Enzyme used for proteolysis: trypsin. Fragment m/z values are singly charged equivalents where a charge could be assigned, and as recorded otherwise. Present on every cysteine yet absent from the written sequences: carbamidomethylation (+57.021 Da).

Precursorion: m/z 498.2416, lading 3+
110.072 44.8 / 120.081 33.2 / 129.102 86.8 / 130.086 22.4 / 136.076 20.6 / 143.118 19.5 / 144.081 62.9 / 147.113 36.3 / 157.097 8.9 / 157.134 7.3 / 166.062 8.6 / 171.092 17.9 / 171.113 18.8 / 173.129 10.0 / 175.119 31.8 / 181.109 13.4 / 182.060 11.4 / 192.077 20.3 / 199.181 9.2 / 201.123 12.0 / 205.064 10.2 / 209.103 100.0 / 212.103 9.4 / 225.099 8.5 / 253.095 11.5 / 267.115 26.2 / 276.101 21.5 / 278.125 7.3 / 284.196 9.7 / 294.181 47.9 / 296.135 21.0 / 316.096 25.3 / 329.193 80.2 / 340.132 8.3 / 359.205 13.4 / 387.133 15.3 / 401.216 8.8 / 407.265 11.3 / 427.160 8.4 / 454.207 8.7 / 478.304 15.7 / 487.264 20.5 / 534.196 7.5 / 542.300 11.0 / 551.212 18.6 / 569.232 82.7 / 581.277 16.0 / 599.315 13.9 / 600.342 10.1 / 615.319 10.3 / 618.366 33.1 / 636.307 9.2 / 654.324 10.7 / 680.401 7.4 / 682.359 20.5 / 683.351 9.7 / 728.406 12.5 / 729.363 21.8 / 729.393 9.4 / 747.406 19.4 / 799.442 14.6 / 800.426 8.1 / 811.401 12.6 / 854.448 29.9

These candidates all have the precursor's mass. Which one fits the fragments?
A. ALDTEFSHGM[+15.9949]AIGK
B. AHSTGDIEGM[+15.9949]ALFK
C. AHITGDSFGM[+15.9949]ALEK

Candidate B. The matched b and y ions number 2 for A, 10 for B and 3 for C.

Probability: 99%
Labelled peaks: 209.103 = b2, 129.102 = y1-18, 569.232 = b6, 294.181 = y2, 110.072 = Imm-H, 147.113 = y1, 120.081 = Imm-F, 618.366 = y6-64, 130.086 = y1-17, 276.101 = internal GM[+15.9949]A, 296.135 = b3, 682.359 = y6, 747.406 = y7-64, 478.304 = y4, 181.109 = a2, 811.401 = y7, 407.265 = y3, 454.207 = b5, 278.125 = b3-18